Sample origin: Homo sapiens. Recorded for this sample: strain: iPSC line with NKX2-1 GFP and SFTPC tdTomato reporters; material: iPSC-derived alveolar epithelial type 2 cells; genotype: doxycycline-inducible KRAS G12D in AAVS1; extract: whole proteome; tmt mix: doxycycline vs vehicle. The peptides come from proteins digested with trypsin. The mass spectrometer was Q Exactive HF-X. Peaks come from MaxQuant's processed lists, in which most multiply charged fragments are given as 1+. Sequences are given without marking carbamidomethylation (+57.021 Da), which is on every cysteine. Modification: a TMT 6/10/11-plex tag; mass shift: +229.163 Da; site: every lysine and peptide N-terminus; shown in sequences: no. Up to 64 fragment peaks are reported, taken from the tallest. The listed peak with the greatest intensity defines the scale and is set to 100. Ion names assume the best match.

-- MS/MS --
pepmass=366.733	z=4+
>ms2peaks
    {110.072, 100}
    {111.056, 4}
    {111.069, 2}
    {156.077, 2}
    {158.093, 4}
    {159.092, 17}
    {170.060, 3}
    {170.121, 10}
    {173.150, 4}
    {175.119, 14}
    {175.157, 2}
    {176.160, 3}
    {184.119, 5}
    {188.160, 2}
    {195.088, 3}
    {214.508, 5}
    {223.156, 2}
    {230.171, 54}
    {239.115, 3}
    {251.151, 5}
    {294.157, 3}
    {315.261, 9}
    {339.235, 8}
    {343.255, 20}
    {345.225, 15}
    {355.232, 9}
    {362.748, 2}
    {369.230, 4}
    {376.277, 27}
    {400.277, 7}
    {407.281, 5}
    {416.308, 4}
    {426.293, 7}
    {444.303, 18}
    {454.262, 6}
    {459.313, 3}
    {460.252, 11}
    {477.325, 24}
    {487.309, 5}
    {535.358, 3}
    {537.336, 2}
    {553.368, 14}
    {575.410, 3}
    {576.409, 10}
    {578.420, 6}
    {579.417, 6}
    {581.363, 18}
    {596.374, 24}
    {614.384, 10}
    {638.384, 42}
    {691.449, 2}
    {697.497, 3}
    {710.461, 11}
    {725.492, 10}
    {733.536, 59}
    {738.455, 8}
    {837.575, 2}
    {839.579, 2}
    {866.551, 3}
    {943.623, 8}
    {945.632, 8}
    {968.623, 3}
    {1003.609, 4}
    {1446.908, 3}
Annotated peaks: 376.28 y1 +K; 477.33 y2 +T; 614.38 y3 +H; 343.26 b1 +L; 444.30 b2 +T; 581.36 b3 +H; 638.38 b4 +G; 369.23 b5^2+ +V; 459.31 y2-H2O; 596.37 y3-H2O; 355.23 y4-H2O^2+; 426.29 b2-H2O; 315.26 a1; 416.31 a2; 553.37 a3; 195.09 int(HG); 223.16 int(LH-CO); 239.12 int(TH); 251.15 int(LH); 294.16 int(HGV); 110.07 imm. H; 230.17 intact tag
Candidate sequences:
  LTHGVLHTK (prob. 0.99)
Mods: only the fixed ones
Calculated mass: 1462.9026 Da
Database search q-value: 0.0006
Protein match: 5'-3' exonuclease PLD3 (PLD3, Q8IV08)